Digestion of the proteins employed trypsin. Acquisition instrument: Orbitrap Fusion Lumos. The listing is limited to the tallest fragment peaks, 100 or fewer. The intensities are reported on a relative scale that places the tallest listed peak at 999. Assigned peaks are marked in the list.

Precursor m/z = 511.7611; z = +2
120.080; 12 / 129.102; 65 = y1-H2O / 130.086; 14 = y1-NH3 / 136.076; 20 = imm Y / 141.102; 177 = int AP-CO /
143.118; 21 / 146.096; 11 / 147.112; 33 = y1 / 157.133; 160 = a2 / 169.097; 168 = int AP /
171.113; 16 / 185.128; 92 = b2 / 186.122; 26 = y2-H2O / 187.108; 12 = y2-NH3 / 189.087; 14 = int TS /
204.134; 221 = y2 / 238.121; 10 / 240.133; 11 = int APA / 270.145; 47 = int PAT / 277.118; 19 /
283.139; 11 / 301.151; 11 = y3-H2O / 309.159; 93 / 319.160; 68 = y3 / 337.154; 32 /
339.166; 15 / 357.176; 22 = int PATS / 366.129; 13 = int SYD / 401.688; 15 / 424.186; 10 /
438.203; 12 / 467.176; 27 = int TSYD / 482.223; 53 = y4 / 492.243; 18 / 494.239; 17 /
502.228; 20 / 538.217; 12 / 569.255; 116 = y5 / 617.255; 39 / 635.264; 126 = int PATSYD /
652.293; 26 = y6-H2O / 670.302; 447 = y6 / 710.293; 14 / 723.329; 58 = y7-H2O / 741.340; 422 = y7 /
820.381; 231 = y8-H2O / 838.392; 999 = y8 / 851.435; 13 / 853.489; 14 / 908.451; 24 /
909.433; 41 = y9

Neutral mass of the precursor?
That works out to 1021.508 Da: (m/z − 1.00728) × 2.

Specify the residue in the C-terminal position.
That is lysine (K).

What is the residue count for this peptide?
10 residues long.

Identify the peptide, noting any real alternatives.
LAPATSYDGK
Reliability: near certain

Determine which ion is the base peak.
m/z 838.392 corresponds to y8, i.e. the last 8 residues (PATSYDGK), charge 1+.